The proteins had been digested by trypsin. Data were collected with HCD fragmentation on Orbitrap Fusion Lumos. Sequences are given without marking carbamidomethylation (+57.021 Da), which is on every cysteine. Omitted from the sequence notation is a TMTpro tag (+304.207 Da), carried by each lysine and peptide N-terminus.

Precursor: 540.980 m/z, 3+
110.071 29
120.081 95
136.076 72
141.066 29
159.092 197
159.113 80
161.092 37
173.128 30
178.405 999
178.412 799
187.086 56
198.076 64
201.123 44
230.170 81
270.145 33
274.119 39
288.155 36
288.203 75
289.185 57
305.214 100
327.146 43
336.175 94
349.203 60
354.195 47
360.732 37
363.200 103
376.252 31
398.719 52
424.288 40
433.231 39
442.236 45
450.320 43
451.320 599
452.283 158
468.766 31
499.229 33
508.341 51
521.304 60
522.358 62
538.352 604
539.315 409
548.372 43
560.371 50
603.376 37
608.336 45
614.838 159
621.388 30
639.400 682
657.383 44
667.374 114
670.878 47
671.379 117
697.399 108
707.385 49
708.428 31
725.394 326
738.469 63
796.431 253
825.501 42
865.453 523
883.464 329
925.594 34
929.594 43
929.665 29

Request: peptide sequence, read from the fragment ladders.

Charge 3+ and m/z 540.980 put the neutral mass of the precursor at 1619.918 Da.

y ladder, read from the C-terminal end, beginning with water plus a proton (19.018):
y1 451.320: +432.302 = K(+304.21)
y2 538.352: +87.032 = S
y3 639.400: +101.048 = T
y4 738.469: +99.069 = V
y5 825.501: +87.032 = S
From the last y ion to the whole peptide (MH+): 795.42 = an unresolved gap

b ions in order from the N-terminus, measured from a proton (1.007):
b1 452.283: +451.276 = F with the terminal +304.21
b2 539.315: +87.032 = S
b3 725.394: +186.079 = W
b4 796.431: +71.037 = A
b5 883.464: +87.033 = S

matched_peptide = FSWASVTSK; calculated_mass = 1619.917 Da.

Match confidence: 99%
Fragment ions: 120.081 immonium F; 159.092 immonium W; 173.128 internal VT-CO; 201.123 internal VT; 270.145 internal SVT-H2O; 274.119 internal SW; 288.155 internal SVT; 305.214 intact tag; 360.732 y4-H2O++; 424.288 a1; 451.320 y1; 452.283 b1; 521.304 b2-H2O; 538.352 y2; 539.315 b2; 621.388 y3-H2O; 639.400 y3; 697.399 a3; 707.385 b3-H2O; 725.394 b3; 738.469 y4; 796.431 b4; 825.501 y5; 865.453 b5-H2O; 883.464 b5